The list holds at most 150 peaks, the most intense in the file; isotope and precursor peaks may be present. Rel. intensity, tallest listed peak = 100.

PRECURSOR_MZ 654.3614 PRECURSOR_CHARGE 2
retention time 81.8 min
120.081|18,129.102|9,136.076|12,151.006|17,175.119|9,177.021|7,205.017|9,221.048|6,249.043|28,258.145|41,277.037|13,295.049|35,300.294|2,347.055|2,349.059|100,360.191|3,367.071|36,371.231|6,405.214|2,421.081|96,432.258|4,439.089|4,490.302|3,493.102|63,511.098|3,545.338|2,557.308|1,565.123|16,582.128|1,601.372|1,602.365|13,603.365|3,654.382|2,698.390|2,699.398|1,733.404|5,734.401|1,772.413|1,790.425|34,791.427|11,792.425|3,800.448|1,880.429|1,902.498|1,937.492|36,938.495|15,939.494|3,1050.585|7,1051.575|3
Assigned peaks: 120.08 (imm. F) | 175.12 (y1) | 258.15 (b3) | 371.23 (b4) | 432.26 (y4) | 545.34 (y5) | 557.31 (b6-H2O) | 602.37 (y6) | 603.37 (y6+i) | 733.40 (y7) | 734.40 (y7+i) | 772.41 (y8-H2O) | 790.43 (y8) | 791.43 (y8+i) | 792.43 (y8+2i) | 937.49 (y9) | 938.50 (y9+i) | 939.49 (y9+2i) | 1050.59 (y10)
Sequence: SGLLFGMGLSGIR
Certainty: 99%
Alternatives: none in contention
Modified residues: none
Calculated monoisotopic mass: 1306.7067 Da
Share of listed intensity explained: 31%
Backbone bonds with an ion: 8 of 12
Species: Mus musculus

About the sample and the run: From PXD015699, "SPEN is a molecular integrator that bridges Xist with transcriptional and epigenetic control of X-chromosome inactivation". organism=Mus musculus. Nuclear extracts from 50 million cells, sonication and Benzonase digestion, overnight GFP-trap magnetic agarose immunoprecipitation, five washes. Conditions of this sample: material: nuclear extract; extract: GFP-trap immunoprecipitate. The protein sample was treated with trypsin for digestion. Peptides were fragmented with HCD and the spectra were recorded on Q Exactive HF-X.